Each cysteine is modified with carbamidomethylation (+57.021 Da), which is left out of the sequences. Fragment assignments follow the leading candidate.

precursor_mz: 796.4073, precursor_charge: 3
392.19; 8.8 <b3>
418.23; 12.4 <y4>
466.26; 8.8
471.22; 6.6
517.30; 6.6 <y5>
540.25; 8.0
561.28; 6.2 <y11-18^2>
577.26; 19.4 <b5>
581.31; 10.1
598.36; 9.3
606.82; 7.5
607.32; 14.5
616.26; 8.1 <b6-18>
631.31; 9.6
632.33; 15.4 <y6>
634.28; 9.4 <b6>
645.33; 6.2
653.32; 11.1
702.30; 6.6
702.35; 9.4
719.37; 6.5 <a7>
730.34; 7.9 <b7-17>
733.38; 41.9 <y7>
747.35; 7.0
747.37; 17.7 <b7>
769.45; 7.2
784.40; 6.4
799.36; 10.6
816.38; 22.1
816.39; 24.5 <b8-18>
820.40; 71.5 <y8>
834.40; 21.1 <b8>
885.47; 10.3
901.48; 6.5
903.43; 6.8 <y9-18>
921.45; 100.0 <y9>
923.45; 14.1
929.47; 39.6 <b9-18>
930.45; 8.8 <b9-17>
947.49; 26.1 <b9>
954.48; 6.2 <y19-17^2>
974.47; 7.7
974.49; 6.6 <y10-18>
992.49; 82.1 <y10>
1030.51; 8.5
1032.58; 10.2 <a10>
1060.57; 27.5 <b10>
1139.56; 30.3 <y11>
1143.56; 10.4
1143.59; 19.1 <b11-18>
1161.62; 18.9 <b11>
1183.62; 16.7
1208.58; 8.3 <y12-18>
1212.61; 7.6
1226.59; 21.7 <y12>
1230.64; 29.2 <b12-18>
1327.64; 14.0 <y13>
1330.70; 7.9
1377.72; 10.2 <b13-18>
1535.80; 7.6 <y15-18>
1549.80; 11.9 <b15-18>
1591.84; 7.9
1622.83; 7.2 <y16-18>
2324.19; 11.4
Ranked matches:
1. IYDANGLSLLTSFATSTDVAEAK 99%
Modifications: none | Elemental formula: C105H167N25O38 | Calculated monoisotopic mass: 2386.1904 Da | Mass error: +4.1 ppm | Share of listed intensity explained: 74% | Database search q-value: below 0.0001 | Measured neutral mass: 2386.200 Da | Residues whose order the peaks leave open: I1-D3, A4-N5, A20-K23

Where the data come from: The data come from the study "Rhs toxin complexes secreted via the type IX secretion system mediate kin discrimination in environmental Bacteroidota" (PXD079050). This sample is of Chryseobacterium nematophagum origin. Experimental condition: material: culture supernatant (secreted proteins); time: overnight culture; extract: TCA precipitation. enzyme=trypsin. The instrument in this experiment was timsTOF HT.